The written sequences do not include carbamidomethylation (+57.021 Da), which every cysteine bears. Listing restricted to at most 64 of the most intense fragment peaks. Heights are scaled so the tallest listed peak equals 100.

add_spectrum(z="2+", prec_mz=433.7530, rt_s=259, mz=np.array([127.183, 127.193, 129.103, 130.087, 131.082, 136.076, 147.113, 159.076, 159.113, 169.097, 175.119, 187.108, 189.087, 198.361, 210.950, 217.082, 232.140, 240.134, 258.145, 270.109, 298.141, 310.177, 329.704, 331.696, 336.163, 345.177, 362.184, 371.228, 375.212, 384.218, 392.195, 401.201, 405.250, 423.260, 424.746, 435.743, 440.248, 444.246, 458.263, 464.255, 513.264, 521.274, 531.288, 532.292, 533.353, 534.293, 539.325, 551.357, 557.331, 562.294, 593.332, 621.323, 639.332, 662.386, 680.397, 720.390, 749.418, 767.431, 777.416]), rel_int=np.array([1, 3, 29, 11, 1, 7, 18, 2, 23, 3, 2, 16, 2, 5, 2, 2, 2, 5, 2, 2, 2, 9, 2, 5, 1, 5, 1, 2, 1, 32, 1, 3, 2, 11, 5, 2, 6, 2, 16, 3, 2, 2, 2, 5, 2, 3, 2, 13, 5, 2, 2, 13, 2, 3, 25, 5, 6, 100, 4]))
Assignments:
147.113: y1 +K
310.177: y2 +Y
423.260: y3 +L
551.357: y4 +K
680.397: y5 +E
767.431: y6 +S
384.218: y6++
187.108: b2 +VS
444.246: b4 +EK
557.331: b5 +L
720.390: b6 +Y
129.103: y1-H2O
130.087: y1-NH3
405.250: y3-H2O
662.386: y5-H2O
331.696: y5-H2O++
749.418: y6-H2O
375.212: y6-H2O++
169.097: b2-H2O
298.141: b3-H2O
539.325: b5-H2O
159.113: a2
424.746: p-H2O++
189.087: int. SE-CO
217.082: int. SE
240.134: int. EK-H2O
258.145: int. EK
345.177: int. SEK
371.228: int. EKL
458.263: int. SEKL
534.293: int. EKLY
136.076: immonium Y
Sequence: VSEKLYK (confident, 99%)
Modifications: none
Calculated mass: 865.4909 Da
Precursor mass error: +0.6 ppm
Share of listed intensity explained: 83%
Cleavages seen: 6 of 6
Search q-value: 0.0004
Neutral mass: 865.491 Da
Residues whose order the peaks leave open: none

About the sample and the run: Proteolytic enzyme: trypsin. The spectra were recorded with HCD fragmentation.